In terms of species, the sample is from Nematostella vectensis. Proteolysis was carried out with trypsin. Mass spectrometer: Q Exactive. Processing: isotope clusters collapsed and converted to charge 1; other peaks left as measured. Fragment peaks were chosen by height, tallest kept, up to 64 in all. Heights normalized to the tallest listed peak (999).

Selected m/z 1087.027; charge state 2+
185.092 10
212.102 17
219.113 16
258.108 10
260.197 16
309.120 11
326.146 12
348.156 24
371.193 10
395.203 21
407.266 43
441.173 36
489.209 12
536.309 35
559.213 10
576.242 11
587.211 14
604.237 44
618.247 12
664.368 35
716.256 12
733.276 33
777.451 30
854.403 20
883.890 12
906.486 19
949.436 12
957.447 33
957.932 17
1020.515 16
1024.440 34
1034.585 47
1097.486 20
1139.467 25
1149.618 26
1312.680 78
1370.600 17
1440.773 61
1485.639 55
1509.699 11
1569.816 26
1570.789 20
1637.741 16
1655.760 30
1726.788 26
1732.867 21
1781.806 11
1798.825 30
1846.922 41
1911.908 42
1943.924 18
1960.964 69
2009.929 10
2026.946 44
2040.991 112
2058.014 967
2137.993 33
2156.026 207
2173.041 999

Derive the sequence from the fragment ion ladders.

The precursor appears at m/z 1087.027 with charge 2+; its neutral mass is 2172.039 Da.

y ladder, starting at 19.018 for water plus a proton, read from the C-terminus:
y2 260.197: +241.179 = a gap that fits K + L/I (order open)
y3 407.266: +147.069 = F
y4 536.309: +129.043 = E
y5 664.368: +128.059 = Q
y6 777.451: +113.083 = L/I
y7 906.486: +129.035 = E
y8 1034.585: +128.099 = K
y9 1149.618: +115.033 = D
y10 1312.680: +163.062 = Y
y11 1440.773: +128.093 = K
y12 1569.816: +129.043 = E
y13 1732.867: +163.051 = Y
y14 1846.922: +114.055 = N
y15 1960.964: +114.042 = N
y16 2058.014: +97.050 = P
Taking the last y ion from MH+ leaves 115.03 = D

b series, reading in from the N-terminus, initial value a proton (1.007):
b? 441.173: +440.166 = an unread stretch
b? 604.237: +163.064 = Y
b? 733.276: +129.039 = E
b? 1024.440: +291.164 = a gap that fits K + Y (order open)
b? 1139.467: +115.027 = D
b? 1509.699: +370.232 = an unread stretch
b? 1637.741: +128.042 = Q
b? 2026.946: +389.205 = an unread stretch
Interval from the last b ion to the full peptide (MH+ less H2O): 128.09 = K

Across the two ladders, b 2026.946 to the complement of y 260.197: 113.09 = L/I

For the matched peptide, DPNNYEKYDKEIQEFLK, the calculated mass is 2172.038 Da. Telling L from I takes more than these masses.

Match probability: 0.99
Matched peaks: 185.092 (a2); 212.102 (internal PN); 258.108 (internal QE); 260.197 (y2); 309.120 (b3-H2O); 326.146 (internal PNN); 371.193 (internal EIQ); 407.266 (y3); 441.173 (b4); 489.209 (internal PNNY); 536.309 (y4); 576.242 (a5); 587.211 (b5-NH3); 604.237 (b5); 618.247 (internal PNNYE); 664.368 (y5); 716.256 (b6-NH3); 733.276 (b6); 777.451 (y6); 883.890 (b14++); 906.486 (y7); 1020.515 (y16-H2O++); 1024.440 (b8); 1034.585 (y8); 1139.467 (b9); 1149.618 (y9); 1312.680 (y10); 1440.773 (y11); 1509.699 (b12); 1569.816 (y12); 1637.741 (b13); 1732.867 (y13); 1846.922 (y14); 1943.924 (y15-NH3); 1960.964 (y15); 2009.929 (b16-NH3); 2026.946 (b16); 2040.991 (y16-NH3); 2058.014 (y16); 2173.041 (parent)